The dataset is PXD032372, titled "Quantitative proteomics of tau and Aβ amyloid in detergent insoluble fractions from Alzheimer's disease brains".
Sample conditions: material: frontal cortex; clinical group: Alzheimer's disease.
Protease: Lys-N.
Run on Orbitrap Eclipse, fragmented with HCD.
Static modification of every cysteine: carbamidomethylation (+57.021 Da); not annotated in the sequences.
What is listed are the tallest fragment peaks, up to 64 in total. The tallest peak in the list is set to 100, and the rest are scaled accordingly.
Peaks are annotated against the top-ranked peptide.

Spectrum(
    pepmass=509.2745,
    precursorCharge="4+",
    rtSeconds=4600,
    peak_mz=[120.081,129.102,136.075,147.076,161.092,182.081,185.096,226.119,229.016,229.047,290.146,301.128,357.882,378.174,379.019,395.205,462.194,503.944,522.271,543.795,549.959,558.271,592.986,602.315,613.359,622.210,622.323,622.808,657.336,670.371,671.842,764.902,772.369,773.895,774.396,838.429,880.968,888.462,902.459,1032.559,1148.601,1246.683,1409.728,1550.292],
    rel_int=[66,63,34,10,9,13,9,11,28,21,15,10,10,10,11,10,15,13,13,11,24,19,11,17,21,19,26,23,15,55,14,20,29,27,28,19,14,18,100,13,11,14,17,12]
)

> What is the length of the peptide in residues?
Its length is 17 residues.

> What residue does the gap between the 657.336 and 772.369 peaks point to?
The gap amounts to 115.033; the matching residue is aspartate (D) at residue mass 115.027.

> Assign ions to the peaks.
592.986 = y(15)^3; 395.205 = b(3) +KEH; 558.271 = b(4) +Y; 657.336 = b(5) +V; 772.369 = b(6) +D; 764.902 = b(12)^2; 838.429 = b(13)^2 +F; 902.459 = b(15)^2 +AG; 378.174 = b(3)-17; 120.081 = Imm-F; 136.075 = Imm-Y

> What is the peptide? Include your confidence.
{"KEHYVDLKDRPFFAGLV": "very strong, 99%"}

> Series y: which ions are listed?
y15.

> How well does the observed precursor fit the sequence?
Calculated m/z: 509.2756; error: -2.2 ppm.

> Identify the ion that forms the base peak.
The ion at m/z 902.459 is b(15)^2, corresponding to the first 15 residues (KEHYVDLKDRPFFAG), charge 2+.